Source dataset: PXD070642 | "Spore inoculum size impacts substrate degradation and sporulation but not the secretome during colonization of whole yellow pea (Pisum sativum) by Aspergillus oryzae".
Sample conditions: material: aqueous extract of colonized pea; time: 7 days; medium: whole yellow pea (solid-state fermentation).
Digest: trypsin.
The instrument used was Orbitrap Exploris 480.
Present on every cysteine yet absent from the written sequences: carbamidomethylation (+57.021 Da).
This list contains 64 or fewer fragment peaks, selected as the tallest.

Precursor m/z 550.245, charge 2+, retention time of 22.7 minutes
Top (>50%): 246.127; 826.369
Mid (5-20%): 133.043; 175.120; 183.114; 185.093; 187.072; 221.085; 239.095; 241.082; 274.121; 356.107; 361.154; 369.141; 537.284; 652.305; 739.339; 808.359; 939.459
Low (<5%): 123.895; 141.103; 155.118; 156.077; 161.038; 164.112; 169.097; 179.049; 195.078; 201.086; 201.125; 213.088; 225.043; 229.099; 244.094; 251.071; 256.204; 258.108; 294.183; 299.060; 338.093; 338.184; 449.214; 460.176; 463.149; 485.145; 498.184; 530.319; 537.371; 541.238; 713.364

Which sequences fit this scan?
CLSSDAQYR - 99%

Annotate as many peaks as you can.
y1 (175.120), y2 (338.184), y4 (537.284), y5 (652.305), y6 (739.339), y7 (826.369), y8 (939.459), b2 (274.121), b3 (361.154), y3-NH3 (449.214), y7-H2O (808.359), a1 (133.043), a2 (246.127), precursor-H2O++ (541.238), internal LS-H2O (183.114), internal DA (187.072), internal LS (201.125)

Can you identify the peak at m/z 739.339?
The peak at m/z 739.339 is assigned to y6, which represents the last 6 residues (SDAQYR), charge 1+.

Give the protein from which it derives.
DNA, SC011 (AO090011000565, Q2U068, Aspergillus oryzae), residues 104 to 112.

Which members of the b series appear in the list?
b2 and b3.

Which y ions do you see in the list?
y1, y2, y4, y5, y6, y7 and y8.